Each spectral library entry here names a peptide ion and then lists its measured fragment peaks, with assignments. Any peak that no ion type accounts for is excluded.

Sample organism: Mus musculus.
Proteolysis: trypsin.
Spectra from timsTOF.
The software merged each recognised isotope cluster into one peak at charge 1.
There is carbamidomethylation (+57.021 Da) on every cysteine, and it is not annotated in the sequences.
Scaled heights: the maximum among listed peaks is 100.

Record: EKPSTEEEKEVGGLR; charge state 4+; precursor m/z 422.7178
[402.246, 100%] = y4;
[175.119, 61%] = y1;
[240.134, 47%] = b2-H2O;
[288.203, 34%] = y2;
[630.360, 34%] = y6;
[501.315, 30%] = y5;
[345.224, 19%] = y3;
[998.523, 11%] = y9-H2O;
[258.144, 10%] = b2;
[1127.572, 8%] = y10-H2O;
[758.447, 6%] = y7;
[337.188, 4%] = b3-H2O
Conf.: confident

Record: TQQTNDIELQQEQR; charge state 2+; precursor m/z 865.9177
[930.465, 100%] = y7;
[230.114, 95%] = b2;
[1373.655, 81%] = y11;
[1272.624, 57%] = y10;
[801.421, 56%] = y6;
[688.329, 47%] = y5;
[1043.547, 41%] = y8;
[1501.727, 39%] = y12;
[358.172, 36%] = b3;
[1158.571, 27%] = y9;
[560.278, 27%] = y4;
[175.119, 22%] = y1;
[303.177, 16%] = y2;
[912.443, 14%] = y7-H2O;
[212.103, 14%] = b2-H2O;
[742.365, 13%] = y12-H2O(2+);
[1483.715, 11%] = y12-H2O;
[1484.684, 11%] = y12-NH3;
[432.221, 10%] = y3;
[213.087, 9%] = b2-NH3;
[340.160, 8%] = b3-H2O;
[258.107, 7%] = internal QE;
[240.098, 6%] = internal QE-H2O;
[555.248, 5%] = b5-H2O;
[230.078, 5%] = internal ND;
[341.147, 5%] = b3-NH3;
[257.124, 5%] = internal QQ
Conf.: confident